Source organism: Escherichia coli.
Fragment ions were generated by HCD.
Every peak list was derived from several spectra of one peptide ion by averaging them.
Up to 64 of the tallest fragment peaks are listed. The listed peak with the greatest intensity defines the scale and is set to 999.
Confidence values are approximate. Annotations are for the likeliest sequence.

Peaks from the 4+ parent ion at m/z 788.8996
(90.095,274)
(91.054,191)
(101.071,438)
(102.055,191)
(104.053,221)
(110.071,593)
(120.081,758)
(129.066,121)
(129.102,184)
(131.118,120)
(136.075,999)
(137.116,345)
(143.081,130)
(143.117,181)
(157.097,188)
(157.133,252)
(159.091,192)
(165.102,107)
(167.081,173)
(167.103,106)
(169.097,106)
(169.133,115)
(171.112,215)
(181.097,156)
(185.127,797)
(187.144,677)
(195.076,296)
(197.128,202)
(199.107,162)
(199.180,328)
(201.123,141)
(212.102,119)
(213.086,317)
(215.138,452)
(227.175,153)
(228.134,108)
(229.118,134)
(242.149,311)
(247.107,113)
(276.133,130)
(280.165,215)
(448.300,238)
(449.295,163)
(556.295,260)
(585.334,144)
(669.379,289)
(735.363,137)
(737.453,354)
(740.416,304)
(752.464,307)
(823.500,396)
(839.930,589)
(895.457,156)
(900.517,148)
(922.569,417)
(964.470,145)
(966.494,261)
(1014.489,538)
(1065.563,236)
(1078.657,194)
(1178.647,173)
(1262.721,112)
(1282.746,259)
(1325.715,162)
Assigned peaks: y1 185.127; y4 449.295; y8 895.457; y9 966.494; y10 1065.563; y11 1178.647; y12 1325.715; y26 4+ 735.363; b2 215.138; b2-H2O 197.128; a2 187.144; immonium Q 101.071; immonium E 102.055; immonium H 110.071; immonium F 120.081; immonium Y 136.075; immonium W 159.091
Top candidate: TLLQYSPSSTNSQPWHFIVASTEEGK[Label:13C(6)15N(2)]AR[Label:13C(6)15N(4)]
Estimated probability: 90%
Alternative assignments: -
Molecular formula: C127[13C]12H212N32[15N]6O45 | Cleavages seen: 8 of 27 | Protein match: Oxygen-insensitive NAD(P)H nitroreductase (nfsB, P38489) | Protein's organism: Escherichia coli | Stretches of unproven order: T1-L2, L3-H16, S21-E24, G25-A27